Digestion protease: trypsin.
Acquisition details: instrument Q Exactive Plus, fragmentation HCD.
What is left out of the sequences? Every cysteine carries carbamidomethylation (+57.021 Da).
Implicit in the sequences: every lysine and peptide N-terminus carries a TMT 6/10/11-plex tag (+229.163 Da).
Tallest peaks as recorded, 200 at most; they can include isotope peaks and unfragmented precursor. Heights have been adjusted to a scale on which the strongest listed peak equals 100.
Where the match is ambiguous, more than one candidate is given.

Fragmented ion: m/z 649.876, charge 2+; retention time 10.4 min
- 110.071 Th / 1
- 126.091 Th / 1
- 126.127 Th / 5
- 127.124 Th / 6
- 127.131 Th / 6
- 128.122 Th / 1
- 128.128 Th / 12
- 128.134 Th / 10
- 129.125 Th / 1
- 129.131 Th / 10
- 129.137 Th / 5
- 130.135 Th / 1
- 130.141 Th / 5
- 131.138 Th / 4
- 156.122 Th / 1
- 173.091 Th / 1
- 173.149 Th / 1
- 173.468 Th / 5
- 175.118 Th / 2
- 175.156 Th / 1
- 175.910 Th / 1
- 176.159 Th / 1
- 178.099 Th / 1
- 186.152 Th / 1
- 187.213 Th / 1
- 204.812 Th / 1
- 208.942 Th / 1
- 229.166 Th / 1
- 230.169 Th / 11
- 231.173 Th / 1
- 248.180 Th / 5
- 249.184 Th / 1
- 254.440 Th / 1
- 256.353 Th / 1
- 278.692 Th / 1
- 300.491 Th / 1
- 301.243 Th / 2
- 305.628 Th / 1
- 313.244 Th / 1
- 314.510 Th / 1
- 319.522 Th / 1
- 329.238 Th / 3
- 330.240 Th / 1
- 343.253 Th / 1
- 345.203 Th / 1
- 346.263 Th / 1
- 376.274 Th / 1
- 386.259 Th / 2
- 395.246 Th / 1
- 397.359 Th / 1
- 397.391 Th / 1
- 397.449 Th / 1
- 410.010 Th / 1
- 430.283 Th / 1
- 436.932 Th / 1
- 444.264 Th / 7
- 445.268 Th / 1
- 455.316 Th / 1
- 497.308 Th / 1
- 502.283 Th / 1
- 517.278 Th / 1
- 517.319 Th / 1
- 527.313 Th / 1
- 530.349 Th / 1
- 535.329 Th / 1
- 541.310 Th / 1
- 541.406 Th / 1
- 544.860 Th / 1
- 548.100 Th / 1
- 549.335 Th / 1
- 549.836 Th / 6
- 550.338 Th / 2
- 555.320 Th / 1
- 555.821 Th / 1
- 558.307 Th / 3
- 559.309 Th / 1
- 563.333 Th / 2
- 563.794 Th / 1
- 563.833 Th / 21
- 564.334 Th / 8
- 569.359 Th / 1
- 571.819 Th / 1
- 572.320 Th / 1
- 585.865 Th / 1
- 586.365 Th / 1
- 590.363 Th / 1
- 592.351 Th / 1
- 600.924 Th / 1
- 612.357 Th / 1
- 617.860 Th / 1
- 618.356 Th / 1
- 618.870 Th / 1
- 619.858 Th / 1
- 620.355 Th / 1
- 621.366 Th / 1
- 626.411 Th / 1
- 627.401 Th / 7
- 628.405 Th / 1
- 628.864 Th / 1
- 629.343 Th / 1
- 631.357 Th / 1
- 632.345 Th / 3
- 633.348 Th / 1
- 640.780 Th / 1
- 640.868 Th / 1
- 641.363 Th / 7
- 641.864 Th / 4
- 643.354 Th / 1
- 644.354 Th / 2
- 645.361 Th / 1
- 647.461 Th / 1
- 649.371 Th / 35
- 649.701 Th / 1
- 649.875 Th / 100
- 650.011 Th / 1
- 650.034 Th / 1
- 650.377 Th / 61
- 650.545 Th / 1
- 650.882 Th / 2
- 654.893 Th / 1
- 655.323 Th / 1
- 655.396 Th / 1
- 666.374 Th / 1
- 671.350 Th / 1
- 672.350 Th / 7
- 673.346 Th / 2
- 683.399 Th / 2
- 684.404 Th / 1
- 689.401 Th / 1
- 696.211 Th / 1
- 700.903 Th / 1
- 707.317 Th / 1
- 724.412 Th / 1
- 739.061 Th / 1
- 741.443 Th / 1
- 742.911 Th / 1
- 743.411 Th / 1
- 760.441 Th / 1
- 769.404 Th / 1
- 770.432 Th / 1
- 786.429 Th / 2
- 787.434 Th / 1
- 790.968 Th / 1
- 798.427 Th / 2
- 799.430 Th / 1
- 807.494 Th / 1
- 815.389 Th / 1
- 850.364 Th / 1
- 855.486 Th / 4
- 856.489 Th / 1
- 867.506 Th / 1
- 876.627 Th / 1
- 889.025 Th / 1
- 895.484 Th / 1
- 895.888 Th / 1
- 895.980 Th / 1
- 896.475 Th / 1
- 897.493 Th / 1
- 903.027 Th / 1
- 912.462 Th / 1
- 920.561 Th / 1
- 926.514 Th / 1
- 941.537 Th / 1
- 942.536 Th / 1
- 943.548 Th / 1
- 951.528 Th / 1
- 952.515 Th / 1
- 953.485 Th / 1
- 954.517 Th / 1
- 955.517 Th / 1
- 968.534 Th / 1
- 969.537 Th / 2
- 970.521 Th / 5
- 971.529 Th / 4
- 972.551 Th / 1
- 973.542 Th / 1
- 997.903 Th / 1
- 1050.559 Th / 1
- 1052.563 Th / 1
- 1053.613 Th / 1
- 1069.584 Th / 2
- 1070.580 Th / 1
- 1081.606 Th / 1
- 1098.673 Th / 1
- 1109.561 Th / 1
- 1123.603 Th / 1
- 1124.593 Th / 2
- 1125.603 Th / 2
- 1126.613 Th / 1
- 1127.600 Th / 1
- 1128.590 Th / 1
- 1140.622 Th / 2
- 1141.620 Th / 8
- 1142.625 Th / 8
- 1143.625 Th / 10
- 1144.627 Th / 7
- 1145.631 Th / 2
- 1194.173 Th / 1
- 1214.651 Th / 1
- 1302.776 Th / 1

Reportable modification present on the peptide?
No modification to report.

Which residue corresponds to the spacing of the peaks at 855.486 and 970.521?
Observed difference: 115.035. Matching residue: aspartate (D). Residue mass: 115.027.

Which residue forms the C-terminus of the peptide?
G = glycine.

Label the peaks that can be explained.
{"173.091": "y2 +PG", "530.349": "y3 +K", "627.401": "y4 +P", "741.443": "y5 +N", "855.486": "y6 +N", "970.521": "y7 +D", "329.238": "b1 +V", "444.264": "b2 +D", "558.307": "b3 +N", "672.350": "b4 +N", "769.404": "b5 +P", "563.833": "b6 2+ +K", "612.357": "b7 2+ +P", "724.412": "y5-NH3", "953.485": "y7-NH3", "655.323": "b4-NH3", "555.320": "b6-NH3 2+", "301.243": "a1", "644.354": "a4", "640.868": "p-H2O 2+", "641.363": "p-NH3 2+", "649.875": "p 2+", "569.359": "NPK internal", "683.399": "NNPK internal", "230.169": "tag ion", "126.127": "reporter ion", "127.124": "reporter ion", "127.131": "reporter ion", "128.122": "reporter ion", "128.128": "reporter ion", "128.134": "reporter ion", "129.125": "reporter ion", "129.131": "reporter ion", "129.137": "reporter ion", "130.135": "reporter ion", "130.141": "reporter ion", "131.138": "reporter ion", "231.173": "tag ion M+1", "330.240": "b1 M+1", "445.268": "b2 M+1", "555.821": "b6-NH3 2+ M+1", "559.309": "b3 M+1", "564.334": "b6 2+ M+1", "628.405": "y4 M+1", "641.864": "p-NH3 2+ M+1", "645.361": "a4 M+1", "650.377": "p 2+ M+1", "650.882": "p 2+ M+2", "684.404": "NNPK internal M+1", "856.489": "y6 M+1", "971.529": "y7 M+1"}

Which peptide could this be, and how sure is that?
VDNNPKPG
Match probability: 99%
Also possible: none close

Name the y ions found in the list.
y2, y3, y4, y5, y6 and y7.